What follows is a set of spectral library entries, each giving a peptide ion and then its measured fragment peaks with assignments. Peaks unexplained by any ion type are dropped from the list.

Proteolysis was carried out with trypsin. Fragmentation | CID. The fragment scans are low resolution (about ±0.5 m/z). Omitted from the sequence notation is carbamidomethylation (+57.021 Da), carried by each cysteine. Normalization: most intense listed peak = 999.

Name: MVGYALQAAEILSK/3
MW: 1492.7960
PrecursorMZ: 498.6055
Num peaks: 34
234.1 272 y2
318.3 235 b6²⁺
330.8 192 y6²⁺
347.2 84 y3
366.3 307 y7²⁺
382.2 858 b7²⁺
417.8 866 b8²⁺
421.3 165 y8-H2O²⁺
430.2 408 y8²⁺
453.3 414 b9²⁺
460.3 151 y4
486.7 139 y9²⁺
522.2 334 b5
523.1 109 b5 iso1
574.3 335 b11²⁺
589.3 394 y5
590.3 145 y5 iso1
623.4 63 y12-H2O²⁺
630.9 613 b12²⁺
632.8 205 y12²⁺
635.3 559 b6
636.3 166 b6 iso1
660.4 582 y6
661.3 182 y6 iso1
674.4 236 b13²⁺
682.0 108 y13²⁺
731.4 999 y7
732.4 358 y7 iso1
763.3 250 b7
764.3 153 b7 iso1
834.4 117 b8
859.5 110 y8
860.6 58 y8 iso1
1147.5 63 b11
Posterior probability: 99%

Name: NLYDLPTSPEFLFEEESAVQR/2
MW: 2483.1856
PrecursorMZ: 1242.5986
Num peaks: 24
506.1 65 b4
560.4 61 y5
619.3 77 b5
689.3 92 y6
818.4 91 y7
904.5 103 b8
933.5 179 y16²⁺
947.3 160 y8
990.1 382 y17²⁺
1094.5 400 y9
1129.2 113 y19²⁺
1130.5 79 b10
1207.7 464 y10
1354.6 66 y11
1355.4 67 y11 iso1
1390.7 83 b12
1537.8 66 b13
1580.7 545 y13
1581.8 252 y13 iso1
1667.7 130 y14
1668.9 122 y14 iso1
1865.8 999 y16
1866.8 638 y16 iso1
1978.9 133 y17
Posterior probability: 99%